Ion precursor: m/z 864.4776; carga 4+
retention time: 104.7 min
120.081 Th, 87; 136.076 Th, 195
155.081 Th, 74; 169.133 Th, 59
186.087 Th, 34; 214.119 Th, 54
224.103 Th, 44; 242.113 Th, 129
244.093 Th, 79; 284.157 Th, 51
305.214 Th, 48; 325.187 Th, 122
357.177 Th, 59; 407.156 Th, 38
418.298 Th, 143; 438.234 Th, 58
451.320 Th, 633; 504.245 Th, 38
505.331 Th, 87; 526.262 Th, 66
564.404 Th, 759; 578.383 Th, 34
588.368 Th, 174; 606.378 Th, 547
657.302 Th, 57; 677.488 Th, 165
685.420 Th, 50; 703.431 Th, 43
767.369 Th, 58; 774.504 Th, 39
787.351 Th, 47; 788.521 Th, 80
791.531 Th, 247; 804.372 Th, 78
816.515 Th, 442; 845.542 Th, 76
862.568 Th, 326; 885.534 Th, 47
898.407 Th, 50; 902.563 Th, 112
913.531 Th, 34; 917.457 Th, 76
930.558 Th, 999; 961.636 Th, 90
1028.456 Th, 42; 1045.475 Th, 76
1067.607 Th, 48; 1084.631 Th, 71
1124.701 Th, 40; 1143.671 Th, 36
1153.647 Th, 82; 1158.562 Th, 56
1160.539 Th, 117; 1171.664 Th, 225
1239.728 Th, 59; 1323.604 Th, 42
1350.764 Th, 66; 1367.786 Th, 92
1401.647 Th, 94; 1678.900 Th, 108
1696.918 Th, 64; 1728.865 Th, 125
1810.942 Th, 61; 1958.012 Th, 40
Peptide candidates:
#1 (+304.21)-ISTPLNPGSPVSNQMFIQDYVANLLK(+304.21) (0.99)
PTMs: a TMTpro tag on the N-terminus and a TMTpro tag on K26
Chemical formula: C144[13C]14H254N34[15N]4O45S
Calculated monoisotopic mass: 3453.8827 Da
Error: -0.4 ppm
Bonds covered: 18 of 25
Observed mass: 3453.881 Da
Stretches of unproven order: P7-G8, P10-V11, S12-Q14, M15-Q18
Labelled peaks: y1 at 451.320 | y2 at 564.404 | y3 at 677.488 | y4 at 791.531 | y5 at 862.568 | y6 at 961.636 | y7 at 1124.701 | y8 at 1239.728 | b1 at 418.298 | b2 at 505.331 | b3 at 606.378 | b4 at 703.431 | b5 at 816.515 | b6 at 930.558 | b8 at 1084.631 | b9 at 1171.664 | b11 at 1367.786 | b14 at 1696.918 | y4-17 at 774.504 | y5-17 at 845.542 | b3-18 at 588.368 | b4-18 at 685.420 | b6-17 at 913.531 | b8-17 at 1067.607 | b9-18 at 1153.647 | b11-17 at 1350.764 | b14-18 at 1678.900 | b15-17 at 1810.942 | b16-17 at 1958.012 | a3 at 578.383 | a5 at 788.521 | a6 at 902.563 | a9 at 1143.671 | internal PG at 155.081 | internal AN at 186.087 | internal PGS-18 at 224.103 | internal PGS at 242.113 | internal QD at 244.093 | internal PLN at 325.187 | internal IQD at 357.177 | internal QDY at 407.156 | internal PGSPV at 438.234 | internal FIQD at 504.245 | internal PVSNQ at 526.262 | internal PVSNQM at 657.302 | imm. F at 120.081 | imm. Y at 136.076 | whole tag at 305.214

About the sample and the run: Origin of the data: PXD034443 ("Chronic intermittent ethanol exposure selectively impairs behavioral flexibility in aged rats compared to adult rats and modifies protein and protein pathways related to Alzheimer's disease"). The sample derives from Rattus norvegicus. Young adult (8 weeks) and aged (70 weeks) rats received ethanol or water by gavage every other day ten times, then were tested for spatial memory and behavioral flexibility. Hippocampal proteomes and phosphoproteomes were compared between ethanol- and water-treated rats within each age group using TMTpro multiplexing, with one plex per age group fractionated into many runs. The sample: material: hippocampus; time: aged (70 weeks old at start); tmt mix: ethanol gavage and water gavage rats; fraction: 20. The peptides result from digestion with trypsin. Mass spectrometer: Q Exactive HF.